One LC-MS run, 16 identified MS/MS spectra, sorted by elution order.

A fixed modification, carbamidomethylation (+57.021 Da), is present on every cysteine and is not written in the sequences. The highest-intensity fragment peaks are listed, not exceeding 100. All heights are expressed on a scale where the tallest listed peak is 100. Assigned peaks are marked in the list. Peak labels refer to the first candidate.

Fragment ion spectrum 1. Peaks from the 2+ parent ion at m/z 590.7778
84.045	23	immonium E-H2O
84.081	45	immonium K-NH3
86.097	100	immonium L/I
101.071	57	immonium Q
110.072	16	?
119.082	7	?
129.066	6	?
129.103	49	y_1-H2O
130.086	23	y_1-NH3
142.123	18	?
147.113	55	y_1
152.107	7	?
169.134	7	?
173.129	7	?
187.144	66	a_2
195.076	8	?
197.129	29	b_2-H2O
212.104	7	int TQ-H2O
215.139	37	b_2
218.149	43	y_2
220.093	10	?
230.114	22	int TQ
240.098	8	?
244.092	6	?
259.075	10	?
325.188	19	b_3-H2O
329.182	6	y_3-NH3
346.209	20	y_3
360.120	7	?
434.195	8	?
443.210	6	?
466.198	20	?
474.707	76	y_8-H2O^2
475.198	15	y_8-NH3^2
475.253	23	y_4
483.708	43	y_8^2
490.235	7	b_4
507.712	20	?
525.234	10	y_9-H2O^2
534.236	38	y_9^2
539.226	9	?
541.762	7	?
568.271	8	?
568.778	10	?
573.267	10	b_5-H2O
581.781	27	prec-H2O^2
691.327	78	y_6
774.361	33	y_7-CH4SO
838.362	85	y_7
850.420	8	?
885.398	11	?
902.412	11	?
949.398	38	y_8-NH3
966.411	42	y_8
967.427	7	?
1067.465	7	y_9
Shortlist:
#1 LTQM(+15.99)TDEQAK	99%
Modified residues: oxidation on M4; Mass error: -2.6 ppm; Bond coverage: 8 of 9

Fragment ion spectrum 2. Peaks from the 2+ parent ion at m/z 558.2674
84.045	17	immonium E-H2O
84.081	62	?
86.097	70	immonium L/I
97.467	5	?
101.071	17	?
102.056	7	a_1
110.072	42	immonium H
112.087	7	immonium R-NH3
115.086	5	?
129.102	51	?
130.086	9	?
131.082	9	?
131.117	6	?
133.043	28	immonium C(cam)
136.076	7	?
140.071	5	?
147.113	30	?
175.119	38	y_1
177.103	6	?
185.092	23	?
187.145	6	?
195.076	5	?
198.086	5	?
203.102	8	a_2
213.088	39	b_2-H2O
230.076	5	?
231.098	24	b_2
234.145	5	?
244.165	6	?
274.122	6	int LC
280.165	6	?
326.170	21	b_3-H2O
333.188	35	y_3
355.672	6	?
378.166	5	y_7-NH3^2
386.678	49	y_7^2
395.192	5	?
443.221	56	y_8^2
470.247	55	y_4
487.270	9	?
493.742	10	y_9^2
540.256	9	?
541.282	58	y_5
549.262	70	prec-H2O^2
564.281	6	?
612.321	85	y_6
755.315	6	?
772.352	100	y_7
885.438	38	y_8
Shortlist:
#1 ETLCAAHSAR	99%
Modified residues: only the fixed ones; Mass error: +1.2 ppm; Bond coverage: 8 of 9

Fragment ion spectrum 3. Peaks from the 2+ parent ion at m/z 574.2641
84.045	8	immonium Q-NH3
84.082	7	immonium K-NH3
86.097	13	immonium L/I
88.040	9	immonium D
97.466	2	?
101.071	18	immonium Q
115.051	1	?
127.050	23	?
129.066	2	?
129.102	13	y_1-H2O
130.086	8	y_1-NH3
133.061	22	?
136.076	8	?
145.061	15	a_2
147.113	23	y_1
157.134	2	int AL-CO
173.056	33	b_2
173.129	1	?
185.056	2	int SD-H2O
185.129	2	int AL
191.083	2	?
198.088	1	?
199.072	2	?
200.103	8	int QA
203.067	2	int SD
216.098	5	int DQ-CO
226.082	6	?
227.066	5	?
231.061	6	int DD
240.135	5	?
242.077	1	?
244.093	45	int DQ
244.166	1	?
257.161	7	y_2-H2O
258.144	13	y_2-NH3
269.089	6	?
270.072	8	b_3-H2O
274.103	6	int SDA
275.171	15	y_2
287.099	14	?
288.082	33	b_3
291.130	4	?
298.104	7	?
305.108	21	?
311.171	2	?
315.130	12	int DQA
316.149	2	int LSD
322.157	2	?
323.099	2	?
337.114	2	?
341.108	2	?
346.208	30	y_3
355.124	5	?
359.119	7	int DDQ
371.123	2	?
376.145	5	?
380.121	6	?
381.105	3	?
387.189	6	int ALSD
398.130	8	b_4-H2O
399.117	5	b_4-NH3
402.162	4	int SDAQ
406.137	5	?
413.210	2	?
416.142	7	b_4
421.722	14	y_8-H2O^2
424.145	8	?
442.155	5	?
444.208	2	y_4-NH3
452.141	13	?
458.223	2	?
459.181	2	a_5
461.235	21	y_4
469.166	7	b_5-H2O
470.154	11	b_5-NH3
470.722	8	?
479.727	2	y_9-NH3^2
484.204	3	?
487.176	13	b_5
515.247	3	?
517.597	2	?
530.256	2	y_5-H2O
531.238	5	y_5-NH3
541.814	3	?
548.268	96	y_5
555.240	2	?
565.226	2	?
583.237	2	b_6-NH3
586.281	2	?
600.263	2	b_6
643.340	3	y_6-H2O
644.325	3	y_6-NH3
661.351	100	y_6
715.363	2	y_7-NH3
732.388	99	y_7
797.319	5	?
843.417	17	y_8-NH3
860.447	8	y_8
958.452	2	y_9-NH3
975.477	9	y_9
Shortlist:
#1 GDDQALSDAQK	99%
Modified residues: none; Mass error: -1.4 ppm; Bond coverage: 9 of 10

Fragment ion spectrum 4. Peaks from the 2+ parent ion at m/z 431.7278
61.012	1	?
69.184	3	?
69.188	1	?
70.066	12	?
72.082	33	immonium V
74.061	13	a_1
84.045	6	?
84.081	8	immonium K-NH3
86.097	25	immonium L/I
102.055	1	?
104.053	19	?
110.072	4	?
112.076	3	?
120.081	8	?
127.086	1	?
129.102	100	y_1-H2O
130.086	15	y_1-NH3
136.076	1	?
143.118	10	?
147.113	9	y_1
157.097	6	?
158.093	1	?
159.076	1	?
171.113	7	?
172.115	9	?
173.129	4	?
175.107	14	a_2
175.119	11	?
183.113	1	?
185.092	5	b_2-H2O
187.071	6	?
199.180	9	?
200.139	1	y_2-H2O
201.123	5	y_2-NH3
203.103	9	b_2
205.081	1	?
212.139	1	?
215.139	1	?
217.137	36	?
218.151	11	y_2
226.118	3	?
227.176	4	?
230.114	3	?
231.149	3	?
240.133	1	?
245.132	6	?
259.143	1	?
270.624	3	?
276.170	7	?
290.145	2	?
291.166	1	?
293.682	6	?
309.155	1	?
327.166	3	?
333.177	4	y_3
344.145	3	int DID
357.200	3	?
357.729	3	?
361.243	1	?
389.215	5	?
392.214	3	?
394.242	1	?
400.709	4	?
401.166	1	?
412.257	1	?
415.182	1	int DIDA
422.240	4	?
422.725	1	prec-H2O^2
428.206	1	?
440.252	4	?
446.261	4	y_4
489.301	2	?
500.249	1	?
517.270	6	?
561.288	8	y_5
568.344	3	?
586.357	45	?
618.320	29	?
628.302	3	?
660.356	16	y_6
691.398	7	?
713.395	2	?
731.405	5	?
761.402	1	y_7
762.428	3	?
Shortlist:
#1 TTVDIDAK	99%
Modified residues: none; Mass error: -3.8 ppm; Bond coverage: 7 of 7

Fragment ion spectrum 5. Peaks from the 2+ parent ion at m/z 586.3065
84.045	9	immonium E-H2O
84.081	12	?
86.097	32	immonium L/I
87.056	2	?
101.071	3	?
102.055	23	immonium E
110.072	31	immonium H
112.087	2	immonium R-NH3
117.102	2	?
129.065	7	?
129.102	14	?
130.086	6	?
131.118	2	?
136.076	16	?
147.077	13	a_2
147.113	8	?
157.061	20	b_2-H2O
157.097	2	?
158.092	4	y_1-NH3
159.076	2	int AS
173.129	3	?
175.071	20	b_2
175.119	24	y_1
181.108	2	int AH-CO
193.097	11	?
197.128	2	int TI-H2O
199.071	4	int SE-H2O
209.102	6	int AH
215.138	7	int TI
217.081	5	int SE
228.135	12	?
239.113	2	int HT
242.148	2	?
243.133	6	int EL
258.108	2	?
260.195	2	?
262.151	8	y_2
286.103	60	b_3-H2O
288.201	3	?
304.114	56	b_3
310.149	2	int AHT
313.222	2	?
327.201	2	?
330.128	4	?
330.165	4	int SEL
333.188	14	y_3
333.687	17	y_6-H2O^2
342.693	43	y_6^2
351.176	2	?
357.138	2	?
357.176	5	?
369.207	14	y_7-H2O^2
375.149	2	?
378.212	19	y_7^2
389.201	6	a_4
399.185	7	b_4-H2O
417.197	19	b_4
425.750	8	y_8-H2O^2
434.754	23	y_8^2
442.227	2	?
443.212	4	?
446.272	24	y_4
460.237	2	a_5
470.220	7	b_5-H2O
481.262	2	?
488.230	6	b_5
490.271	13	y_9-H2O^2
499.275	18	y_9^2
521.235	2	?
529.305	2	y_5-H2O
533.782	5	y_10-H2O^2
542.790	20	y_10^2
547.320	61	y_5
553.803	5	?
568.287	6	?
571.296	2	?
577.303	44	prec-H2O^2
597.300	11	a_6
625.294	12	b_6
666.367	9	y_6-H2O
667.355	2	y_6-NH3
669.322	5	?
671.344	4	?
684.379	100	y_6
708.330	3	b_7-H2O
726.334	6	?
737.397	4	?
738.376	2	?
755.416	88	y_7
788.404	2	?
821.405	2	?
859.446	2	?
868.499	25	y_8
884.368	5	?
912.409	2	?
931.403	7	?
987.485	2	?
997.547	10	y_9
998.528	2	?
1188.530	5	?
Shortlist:
#1 SSELAHTIASR	99%
Modified residues: none; Mass error: -0.7 ppm; Bond coverage: 10 of 10

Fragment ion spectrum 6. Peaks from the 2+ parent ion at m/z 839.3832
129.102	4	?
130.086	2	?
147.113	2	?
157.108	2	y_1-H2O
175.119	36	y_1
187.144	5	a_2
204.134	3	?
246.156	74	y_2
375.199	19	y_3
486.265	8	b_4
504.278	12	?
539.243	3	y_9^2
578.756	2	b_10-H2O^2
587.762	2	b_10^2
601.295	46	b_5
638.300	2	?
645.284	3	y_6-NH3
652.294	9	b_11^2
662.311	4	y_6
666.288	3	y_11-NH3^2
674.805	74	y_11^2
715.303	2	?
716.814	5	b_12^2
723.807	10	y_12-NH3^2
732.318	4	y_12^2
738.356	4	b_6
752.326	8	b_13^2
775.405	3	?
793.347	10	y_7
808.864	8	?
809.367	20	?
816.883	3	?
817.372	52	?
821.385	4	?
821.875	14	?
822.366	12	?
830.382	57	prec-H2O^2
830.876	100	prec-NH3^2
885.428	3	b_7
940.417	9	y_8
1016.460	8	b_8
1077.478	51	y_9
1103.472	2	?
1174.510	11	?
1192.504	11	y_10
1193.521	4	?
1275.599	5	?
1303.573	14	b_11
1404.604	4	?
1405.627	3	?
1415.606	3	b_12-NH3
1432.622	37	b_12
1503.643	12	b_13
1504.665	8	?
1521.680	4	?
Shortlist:
#1 TLDRDHFMSAEEAR	99%
Modified residues: none; Mass error: -3.5 ppm; Bond coverage: 11 of 13

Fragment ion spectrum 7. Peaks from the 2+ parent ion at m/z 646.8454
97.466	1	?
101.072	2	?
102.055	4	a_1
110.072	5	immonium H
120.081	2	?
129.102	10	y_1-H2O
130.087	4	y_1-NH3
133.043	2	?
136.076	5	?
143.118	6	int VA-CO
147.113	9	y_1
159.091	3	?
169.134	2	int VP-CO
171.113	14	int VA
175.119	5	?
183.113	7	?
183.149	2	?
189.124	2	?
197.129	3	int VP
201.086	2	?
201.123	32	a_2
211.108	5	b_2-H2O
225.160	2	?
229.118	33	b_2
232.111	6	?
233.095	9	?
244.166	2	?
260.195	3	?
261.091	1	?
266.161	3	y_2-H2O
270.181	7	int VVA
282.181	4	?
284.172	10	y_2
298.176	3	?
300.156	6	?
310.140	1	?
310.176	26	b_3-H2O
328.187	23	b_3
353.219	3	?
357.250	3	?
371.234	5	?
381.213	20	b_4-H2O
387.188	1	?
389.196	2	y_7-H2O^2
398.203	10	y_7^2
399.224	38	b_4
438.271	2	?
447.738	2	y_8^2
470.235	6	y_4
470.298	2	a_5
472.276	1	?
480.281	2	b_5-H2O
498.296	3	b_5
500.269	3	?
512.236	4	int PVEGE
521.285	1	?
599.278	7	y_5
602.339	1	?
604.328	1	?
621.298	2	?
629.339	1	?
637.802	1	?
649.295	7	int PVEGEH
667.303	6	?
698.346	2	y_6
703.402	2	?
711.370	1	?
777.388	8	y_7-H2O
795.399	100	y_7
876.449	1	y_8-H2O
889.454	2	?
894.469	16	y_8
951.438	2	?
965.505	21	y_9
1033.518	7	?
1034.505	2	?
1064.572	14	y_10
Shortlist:
#1 EVVAVPVEGEHK	99%
Modified residues: none; Mass error: -0.7 ppm; Bond coverage: 9 of 11

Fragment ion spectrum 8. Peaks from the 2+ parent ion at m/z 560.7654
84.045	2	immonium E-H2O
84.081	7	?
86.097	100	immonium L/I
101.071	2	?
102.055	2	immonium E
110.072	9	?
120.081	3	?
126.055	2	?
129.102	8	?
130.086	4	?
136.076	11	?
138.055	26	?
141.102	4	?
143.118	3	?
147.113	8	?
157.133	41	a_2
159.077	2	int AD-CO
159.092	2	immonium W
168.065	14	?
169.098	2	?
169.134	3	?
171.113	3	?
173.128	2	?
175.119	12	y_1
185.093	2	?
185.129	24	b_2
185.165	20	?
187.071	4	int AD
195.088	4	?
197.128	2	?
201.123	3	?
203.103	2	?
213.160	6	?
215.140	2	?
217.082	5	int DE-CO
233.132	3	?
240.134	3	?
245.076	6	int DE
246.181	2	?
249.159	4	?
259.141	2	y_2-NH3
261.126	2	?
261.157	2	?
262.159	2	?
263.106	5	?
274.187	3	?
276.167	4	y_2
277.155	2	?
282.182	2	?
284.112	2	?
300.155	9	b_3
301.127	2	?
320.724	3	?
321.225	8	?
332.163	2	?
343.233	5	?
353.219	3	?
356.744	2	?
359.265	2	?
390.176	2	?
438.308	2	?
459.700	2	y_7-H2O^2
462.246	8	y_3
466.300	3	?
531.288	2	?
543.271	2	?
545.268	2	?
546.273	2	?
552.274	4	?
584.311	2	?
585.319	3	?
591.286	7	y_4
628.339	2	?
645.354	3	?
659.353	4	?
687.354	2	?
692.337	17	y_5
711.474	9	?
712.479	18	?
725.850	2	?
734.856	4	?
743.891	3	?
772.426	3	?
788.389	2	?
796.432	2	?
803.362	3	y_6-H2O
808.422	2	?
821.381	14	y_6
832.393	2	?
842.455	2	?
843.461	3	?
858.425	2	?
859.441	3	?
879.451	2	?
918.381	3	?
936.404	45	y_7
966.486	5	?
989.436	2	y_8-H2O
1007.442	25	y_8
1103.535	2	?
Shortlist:
#1 LADETEWTR	99%
Modified residues: none; Mass error: -3.0 ppm; Bond coverage: 8 of 8

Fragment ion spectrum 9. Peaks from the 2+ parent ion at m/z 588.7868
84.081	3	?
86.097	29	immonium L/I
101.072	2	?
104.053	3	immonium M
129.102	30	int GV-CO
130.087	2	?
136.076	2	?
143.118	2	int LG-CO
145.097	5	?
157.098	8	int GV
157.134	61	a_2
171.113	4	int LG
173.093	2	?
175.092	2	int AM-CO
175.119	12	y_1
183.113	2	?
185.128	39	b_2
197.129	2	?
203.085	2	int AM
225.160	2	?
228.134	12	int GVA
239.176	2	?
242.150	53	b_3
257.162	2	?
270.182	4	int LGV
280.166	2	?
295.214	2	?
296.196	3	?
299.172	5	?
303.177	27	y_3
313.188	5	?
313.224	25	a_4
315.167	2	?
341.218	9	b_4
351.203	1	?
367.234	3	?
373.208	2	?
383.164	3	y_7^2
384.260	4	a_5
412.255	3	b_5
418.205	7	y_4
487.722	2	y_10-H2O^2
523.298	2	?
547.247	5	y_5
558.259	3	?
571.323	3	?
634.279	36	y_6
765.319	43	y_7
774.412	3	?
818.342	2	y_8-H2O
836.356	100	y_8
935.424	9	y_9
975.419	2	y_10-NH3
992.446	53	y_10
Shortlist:
#1 ALGVAMSEDGAR	99%
Modified residues: none; Mass error: -1.2 ppm; Bond coverage: 9 of 11

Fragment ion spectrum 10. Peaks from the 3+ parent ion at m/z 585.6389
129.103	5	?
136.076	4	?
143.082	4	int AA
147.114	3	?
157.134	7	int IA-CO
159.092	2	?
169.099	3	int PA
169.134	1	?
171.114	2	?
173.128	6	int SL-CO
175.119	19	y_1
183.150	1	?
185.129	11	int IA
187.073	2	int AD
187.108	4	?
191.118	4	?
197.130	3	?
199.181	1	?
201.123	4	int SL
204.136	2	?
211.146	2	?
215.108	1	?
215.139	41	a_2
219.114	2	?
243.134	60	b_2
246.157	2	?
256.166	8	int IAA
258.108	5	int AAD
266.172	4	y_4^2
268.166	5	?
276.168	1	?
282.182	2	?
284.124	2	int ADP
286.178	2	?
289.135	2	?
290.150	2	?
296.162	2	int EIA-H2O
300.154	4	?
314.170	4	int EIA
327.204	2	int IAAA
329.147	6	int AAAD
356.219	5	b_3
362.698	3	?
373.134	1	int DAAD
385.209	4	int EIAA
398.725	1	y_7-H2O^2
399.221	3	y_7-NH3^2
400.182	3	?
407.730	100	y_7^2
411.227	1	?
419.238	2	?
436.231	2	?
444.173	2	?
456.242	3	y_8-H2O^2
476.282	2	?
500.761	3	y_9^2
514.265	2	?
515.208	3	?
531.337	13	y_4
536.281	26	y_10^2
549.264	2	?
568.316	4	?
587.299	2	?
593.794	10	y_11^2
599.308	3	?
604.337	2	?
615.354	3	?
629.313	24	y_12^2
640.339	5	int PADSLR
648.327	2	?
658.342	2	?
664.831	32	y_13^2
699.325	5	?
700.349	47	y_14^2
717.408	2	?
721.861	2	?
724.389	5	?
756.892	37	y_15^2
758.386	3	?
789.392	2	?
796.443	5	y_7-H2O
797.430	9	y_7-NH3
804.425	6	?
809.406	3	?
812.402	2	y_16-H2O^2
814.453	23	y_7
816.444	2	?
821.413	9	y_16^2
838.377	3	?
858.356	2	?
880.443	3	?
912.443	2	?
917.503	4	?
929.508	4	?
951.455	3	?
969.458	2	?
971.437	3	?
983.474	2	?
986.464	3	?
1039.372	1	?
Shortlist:
#1 IEIAAADAADPADSLRR	99%
Modified residues: none; Mass error: -0.6 ppm; Bond coverage: 11 of 16

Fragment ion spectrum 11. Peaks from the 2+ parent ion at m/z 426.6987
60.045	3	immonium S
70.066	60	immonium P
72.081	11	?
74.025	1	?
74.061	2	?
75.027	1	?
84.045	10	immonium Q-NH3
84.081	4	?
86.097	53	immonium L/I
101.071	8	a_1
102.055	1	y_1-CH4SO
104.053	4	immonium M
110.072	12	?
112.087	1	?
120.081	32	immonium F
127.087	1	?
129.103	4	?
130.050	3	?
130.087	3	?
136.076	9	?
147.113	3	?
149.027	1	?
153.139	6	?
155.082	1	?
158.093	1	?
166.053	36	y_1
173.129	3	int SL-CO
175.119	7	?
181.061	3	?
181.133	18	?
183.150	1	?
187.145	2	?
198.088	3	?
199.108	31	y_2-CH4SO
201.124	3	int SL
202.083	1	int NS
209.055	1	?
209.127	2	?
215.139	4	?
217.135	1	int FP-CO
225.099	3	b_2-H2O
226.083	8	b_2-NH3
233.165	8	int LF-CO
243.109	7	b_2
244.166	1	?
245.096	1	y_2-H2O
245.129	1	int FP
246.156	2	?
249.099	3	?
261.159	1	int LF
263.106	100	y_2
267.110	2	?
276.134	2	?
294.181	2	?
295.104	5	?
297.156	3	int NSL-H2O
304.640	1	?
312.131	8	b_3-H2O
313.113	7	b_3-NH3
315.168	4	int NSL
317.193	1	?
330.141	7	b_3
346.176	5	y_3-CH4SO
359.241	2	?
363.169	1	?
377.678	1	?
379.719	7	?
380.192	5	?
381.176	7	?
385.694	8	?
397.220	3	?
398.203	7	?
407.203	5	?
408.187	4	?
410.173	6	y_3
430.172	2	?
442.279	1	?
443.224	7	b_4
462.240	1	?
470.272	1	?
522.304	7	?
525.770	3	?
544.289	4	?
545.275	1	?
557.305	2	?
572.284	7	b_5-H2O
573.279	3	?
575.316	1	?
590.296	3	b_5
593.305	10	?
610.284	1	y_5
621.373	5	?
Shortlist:
#1 QNSLFPM(+15.99)	98%
Modified residues: oxidation on M7; Mass error: -2.2 ppm; Bond coverage: 5 of 6

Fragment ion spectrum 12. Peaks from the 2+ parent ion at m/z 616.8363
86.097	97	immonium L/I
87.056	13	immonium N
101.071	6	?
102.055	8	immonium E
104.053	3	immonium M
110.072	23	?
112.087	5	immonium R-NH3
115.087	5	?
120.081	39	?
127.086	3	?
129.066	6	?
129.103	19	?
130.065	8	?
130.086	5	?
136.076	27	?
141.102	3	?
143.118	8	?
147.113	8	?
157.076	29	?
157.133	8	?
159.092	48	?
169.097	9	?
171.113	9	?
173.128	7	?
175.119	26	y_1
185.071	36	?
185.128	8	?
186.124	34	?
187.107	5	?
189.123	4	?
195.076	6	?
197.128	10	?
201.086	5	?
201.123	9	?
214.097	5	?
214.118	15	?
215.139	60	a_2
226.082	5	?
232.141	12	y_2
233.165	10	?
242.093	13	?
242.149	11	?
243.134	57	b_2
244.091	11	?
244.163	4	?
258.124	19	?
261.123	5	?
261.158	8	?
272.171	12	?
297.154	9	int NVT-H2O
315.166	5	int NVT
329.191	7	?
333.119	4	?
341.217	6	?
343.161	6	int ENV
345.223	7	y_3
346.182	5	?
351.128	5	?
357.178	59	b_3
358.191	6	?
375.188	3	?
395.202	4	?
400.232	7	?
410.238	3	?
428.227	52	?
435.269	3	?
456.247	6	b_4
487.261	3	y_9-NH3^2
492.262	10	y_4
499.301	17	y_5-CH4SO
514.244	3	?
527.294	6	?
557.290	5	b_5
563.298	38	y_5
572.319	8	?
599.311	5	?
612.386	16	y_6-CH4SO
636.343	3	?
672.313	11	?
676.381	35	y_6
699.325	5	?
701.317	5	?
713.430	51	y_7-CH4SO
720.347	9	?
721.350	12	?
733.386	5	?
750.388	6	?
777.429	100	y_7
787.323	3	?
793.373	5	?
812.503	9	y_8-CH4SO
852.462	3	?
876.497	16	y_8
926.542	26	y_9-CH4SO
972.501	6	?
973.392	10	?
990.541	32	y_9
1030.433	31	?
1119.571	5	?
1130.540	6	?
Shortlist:
#1 LENVTLAM(+15.99)LGR	99%
Modified residues: oxidation on M8; Mass error: -1.1 ppm; Bond coverage: 9 of 10

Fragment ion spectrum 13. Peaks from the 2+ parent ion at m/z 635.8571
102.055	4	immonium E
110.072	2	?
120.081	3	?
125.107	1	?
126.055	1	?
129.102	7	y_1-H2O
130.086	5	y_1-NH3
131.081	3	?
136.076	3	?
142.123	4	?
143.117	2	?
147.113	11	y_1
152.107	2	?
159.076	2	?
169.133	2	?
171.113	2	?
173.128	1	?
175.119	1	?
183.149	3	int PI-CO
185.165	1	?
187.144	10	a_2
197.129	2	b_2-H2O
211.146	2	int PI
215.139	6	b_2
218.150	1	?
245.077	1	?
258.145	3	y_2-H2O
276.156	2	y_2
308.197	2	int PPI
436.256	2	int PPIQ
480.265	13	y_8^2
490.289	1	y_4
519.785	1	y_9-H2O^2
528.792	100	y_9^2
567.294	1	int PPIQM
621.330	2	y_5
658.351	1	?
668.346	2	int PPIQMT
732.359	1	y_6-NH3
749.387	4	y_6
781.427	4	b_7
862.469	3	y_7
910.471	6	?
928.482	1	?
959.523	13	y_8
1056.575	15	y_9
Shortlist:
#1 LTPPIQMTLEK	99%
Modified residues: none; Mass error: -0.5 ppm; Bond coverage: 8 of 10

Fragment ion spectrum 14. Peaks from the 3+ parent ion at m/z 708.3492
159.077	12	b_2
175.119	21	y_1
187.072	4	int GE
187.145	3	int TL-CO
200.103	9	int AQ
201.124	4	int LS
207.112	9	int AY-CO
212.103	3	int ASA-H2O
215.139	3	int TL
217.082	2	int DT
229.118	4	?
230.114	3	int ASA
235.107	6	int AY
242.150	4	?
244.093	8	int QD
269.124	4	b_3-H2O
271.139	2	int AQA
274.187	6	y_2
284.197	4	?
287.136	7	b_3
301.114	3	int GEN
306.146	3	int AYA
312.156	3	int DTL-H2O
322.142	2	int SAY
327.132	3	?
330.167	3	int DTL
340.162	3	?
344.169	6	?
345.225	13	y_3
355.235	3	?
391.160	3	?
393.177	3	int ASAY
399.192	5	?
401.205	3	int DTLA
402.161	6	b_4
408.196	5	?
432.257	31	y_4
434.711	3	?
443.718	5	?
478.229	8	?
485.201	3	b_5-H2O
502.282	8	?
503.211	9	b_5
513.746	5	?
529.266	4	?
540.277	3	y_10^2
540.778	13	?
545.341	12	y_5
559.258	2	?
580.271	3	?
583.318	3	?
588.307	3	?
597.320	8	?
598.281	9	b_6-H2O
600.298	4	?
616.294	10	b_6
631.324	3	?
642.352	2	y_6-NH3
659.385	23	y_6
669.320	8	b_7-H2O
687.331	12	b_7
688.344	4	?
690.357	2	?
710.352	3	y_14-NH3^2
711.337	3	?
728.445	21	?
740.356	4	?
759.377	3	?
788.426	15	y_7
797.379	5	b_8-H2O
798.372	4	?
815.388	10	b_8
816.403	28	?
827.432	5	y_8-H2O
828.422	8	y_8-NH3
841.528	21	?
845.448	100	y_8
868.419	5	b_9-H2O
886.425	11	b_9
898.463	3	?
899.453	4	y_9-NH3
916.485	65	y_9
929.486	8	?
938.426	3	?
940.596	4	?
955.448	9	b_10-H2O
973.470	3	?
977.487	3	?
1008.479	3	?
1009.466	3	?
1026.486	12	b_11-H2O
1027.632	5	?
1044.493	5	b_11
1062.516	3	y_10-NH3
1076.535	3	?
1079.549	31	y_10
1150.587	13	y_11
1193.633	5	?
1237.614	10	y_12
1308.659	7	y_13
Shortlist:
#1 SAQDTLAQASAYAGENLSAVR	99%
Modified residues: none; Mass error: -1.6 ppm; Bond coverage: 19 of 20

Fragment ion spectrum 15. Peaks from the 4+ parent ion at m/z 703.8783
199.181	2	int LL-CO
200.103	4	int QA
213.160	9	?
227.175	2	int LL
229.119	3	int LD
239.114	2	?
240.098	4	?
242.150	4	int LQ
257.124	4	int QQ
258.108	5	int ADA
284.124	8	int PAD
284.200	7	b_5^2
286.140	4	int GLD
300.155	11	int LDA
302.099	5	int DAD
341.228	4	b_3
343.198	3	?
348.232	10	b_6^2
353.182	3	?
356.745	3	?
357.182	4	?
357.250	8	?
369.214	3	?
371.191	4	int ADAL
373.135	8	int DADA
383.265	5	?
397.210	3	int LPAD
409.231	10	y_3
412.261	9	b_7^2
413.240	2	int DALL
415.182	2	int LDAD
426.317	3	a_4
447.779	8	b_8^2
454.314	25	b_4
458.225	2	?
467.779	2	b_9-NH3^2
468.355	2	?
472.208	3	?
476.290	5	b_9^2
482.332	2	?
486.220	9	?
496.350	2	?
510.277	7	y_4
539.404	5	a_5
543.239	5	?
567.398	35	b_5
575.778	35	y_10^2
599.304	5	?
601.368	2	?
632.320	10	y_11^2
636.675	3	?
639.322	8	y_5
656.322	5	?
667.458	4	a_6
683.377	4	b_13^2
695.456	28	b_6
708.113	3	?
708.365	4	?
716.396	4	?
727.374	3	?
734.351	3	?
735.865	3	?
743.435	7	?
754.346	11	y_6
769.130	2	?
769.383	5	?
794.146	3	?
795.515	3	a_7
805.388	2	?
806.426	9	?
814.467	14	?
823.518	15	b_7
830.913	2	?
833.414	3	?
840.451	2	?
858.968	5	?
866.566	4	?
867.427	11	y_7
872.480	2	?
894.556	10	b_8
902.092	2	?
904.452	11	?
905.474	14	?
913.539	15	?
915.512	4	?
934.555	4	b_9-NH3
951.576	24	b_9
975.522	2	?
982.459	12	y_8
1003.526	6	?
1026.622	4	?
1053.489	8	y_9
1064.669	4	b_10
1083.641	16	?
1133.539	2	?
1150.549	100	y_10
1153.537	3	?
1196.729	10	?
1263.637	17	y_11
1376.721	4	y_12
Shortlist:
#1 RLALLQQAGLDADALLPADIDETPHR	99%
Modified residues: none; Mass error: -1.4 ppm; Bond coverage: 19 of 25

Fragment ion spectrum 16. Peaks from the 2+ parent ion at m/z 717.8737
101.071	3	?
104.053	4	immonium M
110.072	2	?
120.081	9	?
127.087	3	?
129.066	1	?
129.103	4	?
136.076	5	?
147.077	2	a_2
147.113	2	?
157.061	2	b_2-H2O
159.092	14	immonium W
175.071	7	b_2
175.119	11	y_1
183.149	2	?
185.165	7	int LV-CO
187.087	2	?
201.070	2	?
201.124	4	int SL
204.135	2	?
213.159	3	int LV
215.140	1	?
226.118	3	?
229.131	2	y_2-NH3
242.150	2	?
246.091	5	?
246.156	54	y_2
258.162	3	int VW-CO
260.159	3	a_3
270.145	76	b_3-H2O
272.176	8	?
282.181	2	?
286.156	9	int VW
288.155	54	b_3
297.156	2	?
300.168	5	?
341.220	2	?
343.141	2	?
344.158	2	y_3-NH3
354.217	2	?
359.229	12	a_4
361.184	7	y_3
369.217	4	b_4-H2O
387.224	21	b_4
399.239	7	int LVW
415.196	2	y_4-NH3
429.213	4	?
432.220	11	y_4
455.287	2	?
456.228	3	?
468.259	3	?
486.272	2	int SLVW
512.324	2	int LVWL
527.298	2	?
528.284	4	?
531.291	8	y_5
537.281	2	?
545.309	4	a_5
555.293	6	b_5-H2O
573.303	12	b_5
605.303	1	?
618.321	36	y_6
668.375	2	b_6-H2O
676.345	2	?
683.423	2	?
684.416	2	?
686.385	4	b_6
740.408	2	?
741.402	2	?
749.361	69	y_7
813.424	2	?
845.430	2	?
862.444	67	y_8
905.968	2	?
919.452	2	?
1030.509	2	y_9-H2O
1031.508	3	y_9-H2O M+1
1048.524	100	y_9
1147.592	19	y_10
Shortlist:
#1 SSLVWLMSVADAR	99%
Modified residues: none; Mass error: -0.6 ppm; Bond coverage: 11 of 12

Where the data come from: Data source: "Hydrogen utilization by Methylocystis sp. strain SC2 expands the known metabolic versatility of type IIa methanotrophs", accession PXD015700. Species sampled: Methylocystis hydrogenophila. The study tests whether the type IIa methanotroph Methylocystis sp. strain SC2 can use hydrogen together with methane to raise biomass and protein yield. Cultures were grown at different CH4/O2 ratios with or without added H2, and their proteomes were compared by label-free proteomics. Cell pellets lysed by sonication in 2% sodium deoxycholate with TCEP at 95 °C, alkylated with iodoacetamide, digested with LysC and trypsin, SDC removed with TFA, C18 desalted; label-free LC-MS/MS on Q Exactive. Conditions of this sample: strain: SC2; material: cells. Proteins were proteolysed with trypsin. Data acquired on Q Exactive.